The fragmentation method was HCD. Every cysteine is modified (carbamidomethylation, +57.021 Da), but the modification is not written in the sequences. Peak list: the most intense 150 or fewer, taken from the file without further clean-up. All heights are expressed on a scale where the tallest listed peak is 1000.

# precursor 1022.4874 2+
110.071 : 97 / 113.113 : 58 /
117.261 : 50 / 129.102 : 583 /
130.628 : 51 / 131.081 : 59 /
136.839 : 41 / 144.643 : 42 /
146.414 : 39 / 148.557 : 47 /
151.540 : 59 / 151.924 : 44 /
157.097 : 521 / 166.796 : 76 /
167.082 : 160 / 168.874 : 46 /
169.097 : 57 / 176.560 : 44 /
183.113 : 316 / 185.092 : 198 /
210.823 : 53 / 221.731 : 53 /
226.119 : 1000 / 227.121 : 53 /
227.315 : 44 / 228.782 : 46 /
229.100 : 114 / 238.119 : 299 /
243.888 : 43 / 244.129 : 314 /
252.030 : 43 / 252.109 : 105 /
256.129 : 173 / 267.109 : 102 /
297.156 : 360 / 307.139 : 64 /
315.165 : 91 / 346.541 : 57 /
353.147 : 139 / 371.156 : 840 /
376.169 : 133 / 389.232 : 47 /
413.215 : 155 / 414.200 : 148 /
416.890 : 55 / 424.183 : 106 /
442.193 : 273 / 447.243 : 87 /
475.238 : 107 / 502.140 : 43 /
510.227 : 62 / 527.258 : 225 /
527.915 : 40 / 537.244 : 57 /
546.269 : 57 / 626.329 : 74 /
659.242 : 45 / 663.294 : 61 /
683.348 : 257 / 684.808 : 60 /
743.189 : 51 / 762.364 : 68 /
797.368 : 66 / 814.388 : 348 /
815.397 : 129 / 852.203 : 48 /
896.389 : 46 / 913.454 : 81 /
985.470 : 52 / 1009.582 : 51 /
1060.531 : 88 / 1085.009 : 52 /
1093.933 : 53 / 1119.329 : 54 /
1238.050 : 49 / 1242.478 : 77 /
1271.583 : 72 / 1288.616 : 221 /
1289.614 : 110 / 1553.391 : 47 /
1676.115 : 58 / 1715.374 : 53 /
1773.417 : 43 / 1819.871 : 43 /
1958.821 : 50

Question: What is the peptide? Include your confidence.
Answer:
- (carb)-ISAPSADAPMFVMGVNHEK | 0.99

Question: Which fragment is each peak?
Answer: y3 413.215 | y4 527.258 | y5 626.329 | y6 683.348 | y7 814.388 | y8 913.454 | y9 1060.531 | y11 1288.616 | b1 157.097 | b2 244.129 | b3 315.165 | y4-NH3 510.227 | y7-NH3 797.368 | y11-NH3 1271.583 | b2-H2O 226.119 | b3-H2O 297.156 | a1 129.102 | internal PS-H2O 167.082 | internal AP 169.097 | internal PS 185.092 | internal PM 229.100 | internal SAP-H2O 238.119 | internal NH 252.109 | internal SAP 256.129 | internal HE 267.109 | internal PSAD 371.156 | internal PMF 376.169 | internal PSADA 442.193 | internal PMFV 475.238 | immonium H 110.071 | b2-H2O isotope 227.121 | y7 isotope 815.397 | y11 isotope 1289.614

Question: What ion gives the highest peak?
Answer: mz=226.119; ion=b2-H2O; description=the first 2 residues (IS), charge 1+ after loss of water

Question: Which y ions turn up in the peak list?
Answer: y3, y4, y5, y6, y7, y8, y9 and y11.

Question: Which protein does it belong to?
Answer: Glyceraldehyde-3-phosphate dehydrogenase (GAPDH, P04406), residues 121 to 139.